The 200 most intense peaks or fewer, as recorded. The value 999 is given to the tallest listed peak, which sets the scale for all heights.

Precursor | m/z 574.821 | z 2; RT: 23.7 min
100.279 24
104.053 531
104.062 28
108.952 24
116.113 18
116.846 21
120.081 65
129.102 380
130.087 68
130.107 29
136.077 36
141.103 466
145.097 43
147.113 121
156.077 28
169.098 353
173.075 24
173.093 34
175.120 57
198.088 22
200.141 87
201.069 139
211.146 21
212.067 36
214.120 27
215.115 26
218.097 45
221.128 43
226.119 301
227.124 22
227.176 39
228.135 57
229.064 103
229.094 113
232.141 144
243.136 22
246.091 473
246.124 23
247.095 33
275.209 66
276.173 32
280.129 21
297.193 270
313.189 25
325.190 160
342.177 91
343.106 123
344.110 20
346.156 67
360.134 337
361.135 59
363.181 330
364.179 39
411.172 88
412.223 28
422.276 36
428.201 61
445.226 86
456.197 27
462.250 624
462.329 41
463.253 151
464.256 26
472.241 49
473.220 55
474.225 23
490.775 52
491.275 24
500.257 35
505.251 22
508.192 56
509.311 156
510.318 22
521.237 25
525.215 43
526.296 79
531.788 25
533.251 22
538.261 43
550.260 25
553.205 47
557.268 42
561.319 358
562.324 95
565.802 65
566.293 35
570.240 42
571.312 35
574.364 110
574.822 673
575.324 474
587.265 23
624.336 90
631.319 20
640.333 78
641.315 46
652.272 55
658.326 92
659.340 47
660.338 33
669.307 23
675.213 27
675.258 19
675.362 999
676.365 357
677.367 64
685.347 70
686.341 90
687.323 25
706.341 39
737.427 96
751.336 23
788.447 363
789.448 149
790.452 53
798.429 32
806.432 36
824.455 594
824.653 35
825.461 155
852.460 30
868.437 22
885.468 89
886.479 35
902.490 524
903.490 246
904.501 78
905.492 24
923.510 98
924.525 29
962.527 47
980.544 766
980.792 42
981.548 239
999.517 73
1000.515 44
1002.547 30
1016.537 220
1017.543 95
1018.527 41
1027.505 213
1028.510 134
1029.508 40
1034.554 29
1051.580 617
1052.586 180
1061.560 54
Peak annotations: 147.113 y1 +K | 275.209 y2 +K | 422.276 y3 +F | 509.311 y4 +S | 624.336 y5 +D | 737.427 y6 +L | 824.455 y7 +S | 923.510 y8 +V | 980.544 y9 +G | 490.775 y9²⁺ | 1051.580 y10 +A | 526.296 y10²⁺ | 169.098 b2 +PA | 226.119 b3 +G | 325.190 b4 +V | 412.223 b5 +S | 640.333 b7 +LD | 129.102 y1-H2O | 130.087 y1-NH3 | 806.432 y7-H2O | 962.527 y9-H2O | 1034.554 y10-NH3 | 141.103 a2 | 297.193 a4 | 574.822 prec²⁺ | 228.135 internal AGV | 120.081 imm(F) | 130.107 y1-H2O M+1 | 227.124 b3 M+1 | 491.275 y9²⁺ M+1 | 510.318 y4 M+1 | 575.324 prec²⁺ M+1 | 825.461 y7 M+1 | 981.548 y9 M+1 | 1052.586 y10 M+1
Hits:
1. PAGVSLDSFKK [99%]
Modified residues: none
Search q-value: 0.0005
Organism: Methanococcus maripaludis
Observed mass: 1147.627 Da
Peptide ends: one end was not made by the enzyme

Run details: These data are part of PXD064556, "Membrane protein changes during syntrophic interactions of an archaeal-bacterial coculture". Species in the dataset: Nitratidesulfovibrio vulgaris str. Hildenborough and Methanococcus maripaludis S2. Sample conditions: treatment: monoculture; material: whole cells; medium: CCMA medium, anaerobic, 37 °C; time: stationary phase. The digesting enzyme was trypsin. Fragmentation by HCD; spectra measured on Orbitrap Exploris 480.